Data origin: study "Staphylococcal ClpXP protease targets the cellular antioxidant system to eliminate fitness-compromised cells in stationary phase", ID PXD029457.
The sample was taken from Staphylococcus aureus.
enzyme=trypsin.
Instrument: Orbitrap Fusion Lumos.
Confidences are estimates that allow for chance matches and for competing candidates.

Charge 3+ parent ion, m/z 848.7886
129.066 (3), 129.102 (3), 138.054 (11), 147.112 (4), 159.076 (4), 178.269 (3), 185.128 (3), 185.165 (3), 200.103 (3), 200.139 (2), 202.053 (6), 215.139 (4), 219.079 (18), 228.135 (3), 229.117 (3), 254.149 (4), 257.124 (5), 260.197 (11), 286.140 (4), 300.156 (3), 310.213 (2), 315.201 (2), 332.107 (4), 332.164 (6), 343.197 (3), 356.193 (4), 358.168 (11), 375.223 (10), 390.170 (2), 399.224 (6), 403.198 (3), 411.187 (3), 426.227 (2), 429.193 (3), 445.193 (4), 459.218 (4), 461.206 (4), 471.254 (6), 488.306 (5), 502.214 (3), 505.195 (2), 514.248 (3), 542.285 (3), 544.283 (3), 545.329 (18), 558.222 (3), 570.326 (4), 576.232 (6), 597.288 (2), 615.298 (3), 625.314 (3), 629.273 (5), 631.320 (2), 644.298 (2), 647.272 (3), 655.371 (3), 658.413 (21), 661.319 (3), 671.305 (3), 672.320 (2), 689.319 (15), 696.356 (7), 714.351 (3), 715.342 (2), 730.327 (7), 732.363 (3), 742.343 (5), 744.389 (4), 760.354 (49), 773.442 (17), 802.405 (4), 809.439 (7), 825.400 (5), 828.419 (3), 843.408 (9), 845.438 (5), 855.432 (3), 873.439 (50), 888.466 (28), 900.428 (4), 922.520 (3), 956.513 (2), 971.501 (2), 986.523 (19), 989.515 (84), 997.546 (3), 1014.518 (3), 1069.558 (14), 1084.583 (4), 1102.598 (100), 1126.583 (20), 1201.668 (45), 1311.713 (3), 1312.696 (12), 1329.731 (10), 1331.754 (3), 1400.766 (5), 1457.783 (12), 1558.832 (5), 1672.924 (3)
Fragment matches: 129.066 [internal GA], 129.102 [y1-H2O], 147.112 [y1], 159.076 [internal TG], 185.128 [internal LA], 200.103 [internal AQ], 200.139 [internal QV-CO], 215.139 [internal LT], 219.079 [b2], 228.135 [internal QV], 229.117 [internal DL], 257.124 [internal GAQ], 260.197 [y2], 286.140 [internal DLG], 300.156 [internal DLA], 332.107 [internal TDD], 332.164 [b3], 343.197 [internal LTGA], 356.193 [internal GAQV], 375.223 [y3], 390.170 [internal M[+15.9949]LE], 399.224 [internal DLGL], 445.193 [internal ITDD], 461.206 [b4], 488.306 [y4], 505.195 [internal M[+15.9949]LED], 545.329 [y5], 558.222 [b5-H2O], 576.232 [b5], 658.413 [y6], 661.319 [a6], 671.305 [b6-H2O], 689.319 [b6], 696.356 [b7-CH4SO], 732.363 [a7], 742.343 [b7-H2O], 760.354 [b7], 773.442 [y7], 809.439 [b8-CH4SO], 845.438 [a8], 855.432 [b8-H2O], 873.439 [b8], 888.466 [y8], 922.520 [b9-CH4SO], 971.501 [y9-H2O], 986.523 [b9], 989.515 [y9], 1069.558 [b10-H2O], 1084.583 [y10-H2O], 1102.598 [y10], 1126.583 [b11-H2O], 1201.668 [y11], 1311.713 [y12-H2O], 1312.696 [y12-NH3], 1329.731 [y12], 1400.766 [y13], 1457.783 [y14], 1558.832 [y15]
First choice: AM[+15.9949]LEDLAILTGAQVITDDLGLDLK
Chance of being right: 0.99
Share of listed intensity explained: 82%
Backbone bonds with an ion: 22 of 23
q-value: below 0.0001